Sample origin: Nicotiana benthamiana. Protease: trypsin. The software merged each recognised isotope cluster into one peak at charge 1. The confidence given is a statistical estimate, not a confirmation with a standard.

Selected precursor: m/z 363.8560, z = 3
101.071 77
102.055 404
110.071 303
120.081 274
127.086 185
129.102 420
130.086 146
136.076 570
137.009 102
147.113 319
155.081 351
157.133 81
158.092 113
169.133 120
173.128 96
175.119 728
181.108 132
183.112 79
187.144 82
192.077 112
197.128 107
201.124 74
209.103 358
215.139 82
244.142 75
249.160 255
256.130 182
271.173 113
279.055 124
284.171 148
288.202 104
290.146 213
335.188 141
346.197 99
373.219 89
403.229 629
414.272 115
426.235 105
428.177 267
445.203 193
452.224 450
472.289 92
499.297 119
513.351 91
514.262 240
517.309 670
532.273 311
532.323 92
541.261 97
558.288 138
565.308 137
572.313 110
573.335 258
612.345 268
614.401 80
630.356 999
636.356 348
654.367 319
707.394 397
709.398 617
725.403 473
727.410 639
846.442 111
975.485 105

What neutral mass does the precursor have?
Evaluating 3 × (m/z − 1.00728) gives 1088.546 Da.

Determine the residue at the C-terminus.
It is arginine (R).

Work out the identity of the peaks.
175.119 [y(1)]; 290.146 [y(2)]; 403.229 [y(3)]; 532.273 [y(4)]; 445.203 [b(4)]; 558.288 [b(5)]; 158.092 [y(1)-NH3]; 514.262 [y(4)-H2O]; 428.177 [b(4)-NH3]; 541.261 [b(5)-NH3]; 102.055 [imm. E]

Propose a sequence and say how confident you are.
- KDSNLELDR 99%